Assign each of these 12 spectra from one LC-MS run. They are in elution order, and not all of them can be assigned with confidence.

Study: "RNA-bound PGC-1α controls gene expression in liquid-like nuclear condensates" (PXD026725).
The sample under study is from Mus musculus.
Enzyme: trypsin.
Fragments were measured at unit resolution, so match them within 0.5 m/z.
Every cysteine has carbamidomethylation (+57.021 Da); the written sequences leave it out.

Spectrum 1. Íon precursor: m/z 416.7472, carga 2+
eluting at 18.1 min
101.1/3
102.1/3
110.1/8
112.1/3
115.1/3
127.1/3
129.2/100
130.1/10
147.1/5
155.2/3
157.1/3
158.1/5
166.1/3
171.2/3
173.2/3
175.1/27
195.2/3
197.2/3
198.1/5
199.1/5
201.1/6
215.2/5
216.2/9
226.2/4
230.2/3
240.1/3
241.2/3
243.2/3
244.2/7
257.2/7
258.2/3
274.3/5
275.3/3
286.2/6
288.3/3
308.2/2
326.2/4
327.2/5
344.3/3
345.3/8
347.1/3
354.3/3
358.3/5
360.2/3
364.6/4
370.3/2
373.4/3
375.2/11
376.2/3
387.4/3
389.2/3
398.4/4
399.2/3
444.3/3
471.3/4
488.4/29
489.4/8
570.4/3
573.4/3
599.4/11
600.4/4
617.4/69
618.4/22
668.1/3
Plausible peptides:
1. SKEITVR [98%]
Matched peaks: 617.4 [y(5)], 488.4 [y(4)], 175.1 [y(1)], 618.4 [y(5) iso1], 375.2 [y(3)], 599.4 [y(5)-H2O], 216.2 [b(2)], 489.4 [y(4) iso1], 345.3 [b(3)], 257.2 [y(2)-NH3], 158.1 [y(1)-NH3], 274.3 [y(2)], 198.1 [b(2)-H2O], 327.2 [b(3)-H2O], 157.1 [y(1)-H2O], 376.2 [y(3) iso1]

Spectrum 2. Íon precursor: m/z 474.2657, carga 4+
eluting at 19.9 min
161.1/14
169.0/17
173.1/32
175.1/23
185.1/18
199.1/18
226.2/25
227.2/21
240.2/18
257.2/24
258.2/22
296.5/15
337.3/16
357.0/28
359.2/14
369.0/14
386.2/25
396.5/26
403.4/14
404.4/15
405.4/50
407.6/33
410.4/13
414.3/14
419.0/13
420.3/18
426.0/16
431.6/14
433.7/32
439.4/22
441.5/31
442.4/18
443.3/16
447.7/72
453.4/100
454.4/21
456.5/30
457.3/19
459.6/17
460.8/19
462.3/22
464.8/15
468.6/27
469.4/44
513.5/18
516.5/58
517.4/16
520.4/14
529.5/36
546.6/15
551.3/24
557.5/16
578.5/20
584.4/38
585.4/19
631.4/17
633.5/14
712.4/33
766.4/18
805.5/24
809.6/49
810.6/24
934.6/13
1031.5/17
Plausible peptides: unidentified

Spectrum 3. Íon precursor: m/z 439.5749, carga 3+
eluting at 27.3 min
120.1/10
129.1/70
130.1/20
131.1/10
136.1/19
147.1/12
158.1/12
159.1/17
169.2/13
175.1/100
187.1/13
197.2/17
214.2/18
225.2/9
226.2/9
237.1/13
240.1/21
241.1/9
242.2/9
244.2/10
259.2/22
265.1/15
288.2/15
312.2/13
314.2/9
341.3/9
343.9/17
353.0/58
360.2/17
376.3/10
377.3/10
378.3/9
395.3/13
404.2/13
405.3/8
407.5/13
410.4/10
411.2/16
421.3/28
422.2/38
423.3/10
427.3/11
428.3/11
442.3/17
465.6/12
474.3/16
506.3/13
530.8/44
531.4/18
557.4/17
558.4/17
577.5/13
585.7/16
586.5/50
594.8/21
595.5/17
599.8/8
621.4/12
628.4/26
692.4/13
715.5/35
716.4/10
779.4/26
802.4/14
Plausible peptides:
1. KQLQDEMLRR [98%]
Matched peaks: 175.1 [y(1)], 129.1 [b(2)++], 353.0 [y(5)++], 530.8 [y(8)++], 594.8 [y(9)++], 240.1 [b(2)-NH3], 474.3 [y(7)++], 410.4 [y(6)++]

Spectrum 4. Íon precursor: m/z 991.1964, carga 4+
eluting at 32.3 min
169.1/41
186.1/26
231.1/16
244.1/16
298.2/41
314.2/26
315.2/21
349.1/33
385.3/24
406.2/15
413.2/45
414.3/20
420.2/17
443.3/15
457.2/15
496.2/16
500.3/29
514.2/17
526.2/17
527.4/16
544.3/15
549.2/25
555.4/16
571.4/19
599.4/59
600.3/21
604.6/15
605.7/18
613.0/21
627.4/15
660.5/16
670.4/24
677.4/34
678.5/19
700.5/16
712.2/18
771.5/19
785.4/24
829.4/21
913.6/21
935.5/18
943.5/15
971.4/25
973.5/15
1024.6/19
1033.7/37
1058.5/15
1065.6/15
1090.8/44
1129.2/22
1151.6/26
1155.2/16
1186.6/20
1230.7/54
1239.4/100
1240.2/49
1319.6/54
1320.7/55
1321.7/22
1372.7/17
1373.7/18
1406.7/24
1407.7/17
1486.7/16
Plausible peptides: no reliable match

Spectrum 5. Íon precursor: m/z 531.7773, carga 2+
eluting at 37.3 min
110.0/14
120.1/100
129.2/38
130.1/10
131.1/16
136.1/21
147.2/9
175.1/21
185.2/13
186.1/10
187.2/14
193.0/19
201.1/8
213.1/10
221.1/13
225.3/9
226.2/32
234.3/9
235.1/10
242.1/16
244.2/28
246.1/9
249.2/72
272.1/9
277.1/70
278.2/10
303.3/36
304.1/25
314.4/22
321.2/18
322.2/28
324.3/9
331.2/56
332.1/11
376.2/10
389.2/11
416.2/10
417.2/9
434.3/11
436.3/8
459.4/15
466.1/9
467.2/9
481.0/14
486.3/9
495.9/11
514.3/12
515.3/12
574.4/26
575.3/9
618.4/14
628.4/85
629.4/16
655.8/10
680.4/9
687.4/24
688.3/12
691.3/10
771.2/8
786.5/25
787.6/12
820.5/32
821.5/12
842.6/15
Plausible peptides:
1. FEVIDKPQS [90%]
Matched peaks: 249.2 [a(2)], 277.1 [b(2)], 331.2 [y(3)], 574.4 [y(5)], 786.5 [y(7)], 687.4 [y(6)], 459.4 [y(4)], 688.3 [y(6) iso1], 787.6 [y(7) iso1], 376.2 [b(3)], 234.3 [y(2)], 575.3 [y(5) iso1]

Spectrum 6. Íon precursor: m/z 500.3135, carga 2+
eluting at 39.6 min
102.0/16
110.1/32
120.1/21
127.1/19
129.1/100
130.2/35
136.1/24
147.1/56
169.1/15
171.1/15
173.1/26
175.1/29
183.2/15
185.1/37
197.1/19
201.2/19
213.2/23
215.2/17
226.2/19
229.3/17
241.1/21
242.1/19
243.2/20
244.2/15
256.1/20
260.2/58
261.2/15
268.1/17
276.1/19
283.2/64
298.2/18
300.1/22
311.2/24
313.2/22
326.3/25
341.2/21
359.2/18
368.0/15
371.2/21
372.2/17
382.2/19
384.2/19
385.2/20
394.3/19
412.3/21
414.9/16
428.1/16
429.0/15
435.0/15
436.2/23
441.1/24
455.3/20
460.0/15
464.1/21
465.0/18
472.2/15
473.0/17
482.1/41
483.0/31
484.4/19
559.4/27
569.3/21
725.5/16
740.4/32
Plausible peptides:
1. KAQIALDIK [70%]
Matched peaks: 129.1 [y(1)-H2O], 260.2 [y(2)], 147.1 [y(1)], 740.4 [b(7)], 559.4 [y(5)], 311.2 [b(3)-NH3], 436.2 [y(8)++], 300.1 [a(3)], 243.2 [y(2)-NH3], 183.2 [b(2)-NH3]

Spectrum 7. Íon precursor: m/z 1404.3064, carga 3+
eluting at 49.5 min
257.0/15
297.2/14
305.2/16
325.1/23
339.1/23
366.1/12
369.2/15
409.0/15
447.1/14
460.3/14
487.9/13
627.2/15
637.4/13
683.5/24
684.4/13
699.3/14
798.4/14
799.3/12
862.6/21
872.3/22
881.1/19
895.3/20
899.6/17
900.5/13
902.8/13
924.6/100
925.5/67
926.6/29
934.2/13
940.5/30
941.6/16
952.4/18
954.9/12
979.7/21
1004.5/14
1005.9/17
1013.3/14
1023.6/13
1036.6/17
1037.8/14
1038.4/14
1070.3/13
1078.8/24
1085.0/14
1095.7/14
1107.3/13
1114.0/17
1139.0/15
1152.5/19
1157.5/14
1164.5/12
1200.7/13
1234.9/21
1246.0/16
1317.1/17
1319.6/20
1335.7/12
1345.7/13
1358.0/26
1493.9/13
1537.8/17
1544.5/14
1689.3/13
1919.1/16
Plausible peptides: no reliable match

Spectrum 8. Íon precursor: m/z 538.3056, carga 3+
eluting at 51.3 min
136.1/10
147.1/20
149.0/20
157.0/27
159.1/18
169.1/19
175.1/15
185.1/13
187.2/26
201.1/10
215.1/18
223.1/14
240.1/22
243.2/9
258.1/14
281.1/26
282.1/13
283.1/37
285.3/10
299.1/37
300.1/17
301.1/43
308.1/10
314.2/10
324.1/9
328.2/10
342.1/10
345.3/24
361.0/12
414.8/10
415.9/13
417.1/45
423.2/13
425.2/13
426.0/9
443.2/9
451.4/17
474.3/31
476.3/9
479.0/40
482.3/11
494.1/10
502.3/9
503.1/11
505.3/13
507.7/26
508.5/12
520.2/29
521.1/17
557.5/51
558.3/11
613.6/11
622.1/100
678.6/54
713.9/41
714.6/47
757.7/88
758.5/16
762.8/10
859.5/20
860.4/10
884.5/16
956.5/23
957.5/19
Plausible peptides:
1. VSALEVLPDRVATSR [99%]
Matched peaks: 622.1 [y(11)++], 757.7 [y(14)++], 678.6 [y(12)++], 557.5 [y(10)++], 713.9 [y(13)++], 187.2 [b(2)], 507.7 [y(9)++], 345.3 [y(6)++ or y(3)-H2O], 240.1 [b(3)-H2O], 169.1 [b(2)-H2O], 159.1 [a(2)], 451.4 [y(8)++], 175.1 [y(1)], 258.1 [b(3)], 482.3 [b(5)-H2O]

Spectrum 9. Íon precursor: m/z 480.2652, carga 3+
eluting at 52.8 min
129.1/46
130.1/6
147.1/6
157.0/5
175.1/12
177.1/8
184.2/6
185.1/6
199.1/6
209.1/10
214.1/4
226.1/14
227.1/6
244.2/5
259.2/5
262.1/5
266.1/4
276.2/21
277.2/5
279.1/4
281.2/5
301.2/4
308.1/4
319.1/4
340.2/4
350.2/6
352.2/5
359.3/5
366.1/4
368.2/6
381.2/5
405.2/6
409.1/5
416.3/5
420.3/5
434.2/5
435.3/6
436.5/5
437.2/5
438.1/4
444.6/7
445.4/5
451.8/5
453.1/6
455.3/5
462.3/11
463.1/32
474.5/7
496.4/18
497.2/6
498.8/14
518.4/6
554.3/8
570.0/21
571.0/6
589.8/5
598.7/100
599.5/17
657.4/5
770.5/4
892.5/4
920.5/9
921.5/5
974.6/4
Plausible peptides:
1. DKGFGFIRLETR [95%]
Matched peaks: 598.7 [y(10)++], 276.2 [y(2)], 570.0 [y(9)++], 496.4 [y(8)++], 226.1 [b(2)-H2O], 175.1 [y(1)], 405.2 [y(3)], 244.2 [b(2)], 657.4 [y(5)-NH3], 301.2 [b(3)]

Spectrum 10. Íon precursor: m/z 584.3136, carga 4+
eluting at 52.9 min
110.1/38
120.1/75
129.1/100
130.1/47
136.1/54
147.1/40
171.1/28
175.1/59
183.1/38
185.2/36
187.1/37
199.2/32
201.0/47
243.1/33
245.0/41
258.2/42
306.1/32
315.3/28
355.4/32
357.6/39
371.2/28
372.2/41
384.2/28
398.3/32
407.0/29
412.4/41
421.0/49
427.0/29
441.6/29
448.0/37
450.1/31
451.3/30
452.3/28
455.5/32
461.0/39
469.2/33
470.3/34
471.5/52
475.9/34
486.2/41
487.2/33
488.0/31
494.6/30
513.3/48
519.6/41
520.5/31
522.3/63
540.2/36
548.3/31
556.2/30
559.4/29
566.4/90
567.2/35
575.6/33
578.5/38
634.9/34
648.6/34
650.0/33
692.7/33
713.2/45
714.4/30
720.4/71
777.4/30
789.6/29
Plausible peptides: unknown

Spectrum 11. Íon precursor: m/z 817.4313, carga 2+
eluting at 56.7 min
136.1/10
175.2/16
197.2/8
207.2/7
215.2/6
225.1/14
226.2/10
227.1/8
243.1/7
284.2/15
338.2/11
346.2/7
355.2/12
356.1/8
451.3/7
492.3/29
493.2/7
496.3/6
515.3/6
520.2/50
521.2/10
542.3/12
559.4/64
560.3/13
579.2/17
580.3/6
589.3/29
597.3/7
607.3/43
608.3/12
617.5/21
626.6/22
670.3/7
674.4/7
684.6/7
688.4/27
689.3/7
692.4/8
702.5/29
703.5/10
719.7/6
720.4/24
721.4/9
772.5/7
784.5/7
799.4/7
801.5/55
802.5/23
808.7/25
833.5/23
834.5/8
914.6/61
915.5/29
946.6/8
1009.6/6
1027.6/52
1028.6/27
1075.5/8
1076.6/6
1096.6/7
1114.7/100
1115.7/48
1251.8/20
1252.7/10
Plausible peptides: no peptide assigned

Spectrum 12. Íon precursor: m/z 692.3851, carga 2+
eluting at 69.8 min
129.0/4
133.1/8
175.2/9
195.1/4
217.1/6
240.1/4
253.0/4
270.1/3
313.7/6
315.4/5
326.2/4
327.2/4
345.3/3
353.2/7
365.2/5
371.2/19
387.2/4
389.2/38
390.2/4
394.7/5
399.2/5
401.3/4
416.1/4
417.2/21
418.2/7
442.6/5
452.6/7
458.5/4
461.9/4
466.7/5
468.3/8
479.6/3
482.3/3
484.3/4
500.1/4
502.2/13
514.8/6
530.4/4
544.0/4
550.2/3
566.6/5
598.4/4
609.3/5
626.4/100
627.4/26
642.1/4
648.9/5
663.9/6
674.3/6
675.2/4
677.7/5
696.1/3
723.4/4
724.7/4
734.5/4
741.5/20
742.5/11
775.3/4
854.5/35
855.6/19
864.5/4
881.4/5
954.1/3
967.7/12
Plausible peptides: unassigned